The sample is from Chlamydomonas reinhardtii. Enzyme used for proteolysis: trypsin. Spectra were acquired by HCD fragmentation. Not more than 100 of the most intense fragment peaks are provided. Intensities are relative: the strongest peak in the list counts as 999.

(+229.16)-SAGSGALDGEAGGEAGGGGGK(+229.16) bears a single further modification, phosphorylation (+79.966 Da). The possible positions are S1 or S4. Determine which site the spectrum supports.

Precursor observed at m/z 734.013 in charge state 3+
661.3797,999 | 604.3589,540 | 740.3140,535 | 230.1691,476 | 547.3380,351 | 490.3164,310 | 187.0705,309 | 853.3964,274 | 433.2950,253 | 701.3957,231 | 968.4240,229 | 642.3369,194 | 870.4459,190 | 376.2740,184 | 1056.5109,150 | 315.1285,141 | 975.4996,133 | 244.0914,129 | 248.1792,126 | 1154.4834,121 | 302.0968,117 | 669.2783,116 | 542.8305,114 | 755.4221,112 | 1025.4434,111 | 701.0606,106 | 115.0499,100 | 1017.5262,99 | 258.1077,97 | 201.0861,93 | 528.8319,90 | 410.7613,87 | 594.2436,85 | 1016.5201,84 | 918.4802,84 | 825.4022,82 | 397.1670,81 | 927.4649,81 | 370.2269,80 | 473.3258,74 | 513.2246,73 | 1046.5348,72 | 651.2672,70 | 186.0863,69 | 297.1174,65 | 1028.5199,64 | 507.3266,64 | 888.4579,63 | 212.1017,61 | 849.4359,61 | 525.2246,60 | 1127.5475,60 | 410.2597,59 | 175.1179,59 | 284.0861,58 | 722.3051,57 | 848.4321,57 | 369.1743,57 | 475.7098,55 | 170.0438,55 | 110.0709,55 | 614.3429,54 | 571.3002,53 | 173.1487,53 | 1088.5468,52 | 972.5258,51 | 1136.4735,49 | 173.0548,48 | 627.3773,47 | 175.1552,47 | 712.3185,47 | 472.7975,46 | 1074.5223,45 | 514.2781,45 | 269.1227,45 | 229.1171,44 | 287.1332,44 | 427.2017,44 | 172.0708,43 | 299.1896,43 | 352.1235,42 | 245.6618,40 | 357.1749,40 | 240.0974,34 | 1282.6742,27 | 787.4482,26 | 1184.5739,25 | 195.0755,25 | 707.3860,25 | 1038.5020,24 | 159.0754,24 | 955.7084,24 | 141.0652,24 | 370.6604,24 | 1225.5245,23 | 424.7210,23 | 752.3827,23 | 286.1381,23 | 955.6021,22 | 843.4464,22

Take b1 at 397.1670 and b3 at 525.2246: this evidence fits S1 and not S4. The site is S1, that is, (+229.16)-S(+79.97)AGSGALDGEAGGEAGGGGGK(+229.16).

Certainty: 0.99
Peak annotations:
- 115.0499: int. GG
- 159.0754: int. GE-CO
- 172.0708: int. GGG
- 173.0548: int. DG
- 186.0863: int. AGG
- 187.0705: int. GE
- 201.0861: int. EA
- 229.1171: int. LD
- 230.1691: whole tag
- 240.0974: int. GEA-H2O
- 244.0914: int. GGE
- 245.6618: y3^2+
- 258.1077: int. GEA
- 284.0861: int. DGE-H2O
- 286.1381: int. LDG
- 302.0968: int. DGE
- 315.1285: int. GEAG
- 357.1749: int. GALD
- 369.1743: a1
- 370.2269: b2-H3PO4
- 376.2740: y1
- 397.1670: b1
- 433.2950: y2
- 490.3164: y3
- 514.2781: b4-H3PO4
- 525.2246: b3
- 547.3380: y4
- 571.3002: b5-H3PO4
- 594.2436: b4-H2O
- 604.3589: y5
- 642.3369: b6-H3PO4
- 651.2672: b5-H2O
- 661.3797: y6
- 669.2783: b5
- 712.3185: a6
- 722.3051: b6-H2O
- 740.3140: b6
- 755.4221: b7-H3PO4
- 825.4022: a7
- 843.4464: y8-H2O
- 853.3964: b7
- 870.4459: b8-H3PO4
- 918.4802: y9
- 927.4649: b9-H3PO4
- 968.4240: b8
- 975.4996: y10
- 1025.4434: b9
- 1028.5199: y11-H2O
- 1046.5348: y11
- 1056.5109: b10-H3PO4
- 1127.5475: b11-H3PO4
- 1136.4735: b10-H2O
- 1154.4834: b10
- 1184.5739: b12-H3PO4
- 1225.5245: b11